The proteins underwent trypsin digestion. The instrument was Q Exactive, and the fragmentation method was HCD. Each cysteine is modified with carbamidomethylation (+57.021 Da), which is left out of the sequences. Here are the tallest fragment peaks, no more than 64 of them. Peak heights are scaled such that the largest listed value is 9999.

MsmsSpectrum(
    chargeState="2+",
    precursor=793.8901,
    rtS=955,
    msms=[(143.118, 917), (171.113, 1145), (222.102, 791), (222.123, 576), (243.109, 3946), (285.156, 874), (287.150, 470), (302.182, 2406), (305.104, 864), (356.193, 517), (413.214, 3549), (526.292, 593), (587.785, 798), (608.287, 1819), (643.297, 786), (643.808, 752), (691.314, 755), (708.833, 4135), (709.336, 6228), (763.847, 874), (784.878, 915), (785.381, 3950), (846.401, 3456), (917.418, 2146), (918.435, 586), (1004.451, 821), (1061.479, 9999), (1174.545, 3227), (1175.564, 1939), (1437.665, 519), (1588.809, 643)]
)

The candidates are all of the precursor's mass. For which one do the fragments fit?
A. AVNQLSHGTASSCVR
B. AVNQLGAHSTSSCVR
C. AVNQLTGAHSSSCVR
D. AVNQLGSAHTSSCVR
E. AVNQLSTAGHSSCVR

AVNQLGSAHTSSCVR, option D. Looking at matched b and y ions, we get 9 for A, 11 for B, 9 for C, 13 for D and 9 for E.

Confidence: secure, 99%
Marked peaks: 143.118 = a2, 171.113 = b2, 243.109 = int NQ, 285.156 = b3, 356.193 = int NQL, 413.214 = b4, 526.292 = b5, 587.785 = y11 2+, 608.287 = y5, 643.297 = y12-NH3 2+, 691.314 = y6-H2O, 708.833 = y13 2+, 709.336 = y6, 784.878 = p-H2O 2+, 785.381 = p-NH3 2+, 846.401 = y7, 917.418 = y8, 1004.451 = y9, 1061.479 = y10, 1174.545 = y11